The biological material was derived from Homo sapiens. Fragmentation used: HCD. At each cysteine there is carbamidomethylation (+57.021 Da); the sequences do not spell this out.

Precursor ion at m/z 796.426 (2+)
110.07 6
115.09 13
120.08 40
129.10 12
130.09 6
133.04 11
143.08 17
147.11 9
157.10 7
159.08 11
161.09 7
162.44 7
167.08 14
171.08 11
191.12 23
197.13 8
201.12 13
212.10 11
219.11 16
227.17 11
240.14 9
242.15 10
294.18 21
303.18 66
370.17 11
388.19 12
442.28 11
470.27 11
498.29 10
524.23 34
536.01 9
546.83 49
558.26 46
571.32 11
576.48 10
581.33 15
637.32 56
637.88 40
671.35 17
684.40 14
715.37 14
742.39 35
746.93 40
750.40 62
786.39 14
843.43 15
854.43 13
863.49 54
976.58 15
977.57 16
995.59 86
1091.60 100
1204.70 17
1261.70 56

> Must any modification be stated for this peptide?
No modifications to list.

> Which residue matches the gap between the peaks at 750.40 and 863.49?
The two peaks differ by 113.09; this matches leucine or isoleucine (L/I), residue mass 113.08.

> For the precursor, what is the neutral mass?
Take the m/z, subtract 1.00728, multiply what remains by 2, and you get 1590.837 Da.

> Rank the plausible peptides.
1) AASTGIDLLLLDDFK (high)

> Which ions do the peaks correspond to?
{"a2": 115.09, "imm F": 120.08, "y1-H2O": 129.10, "y1-NH3": 130.09, "b2": 143.08, "y1": 147.11, "internal-AS": 159.08, "b3-H2O": 212.10, "internal-LL": 227.17, "y2": 294.18, "b5-H2O": 370.17, "b5": 388.19, "y4": 524.23, "y5": 637.32, "y6": 750.40, "y7": 863.49, "y8": 976.58, "y9": 1091.60, "y10": 1204.70, "y11": 1261.70}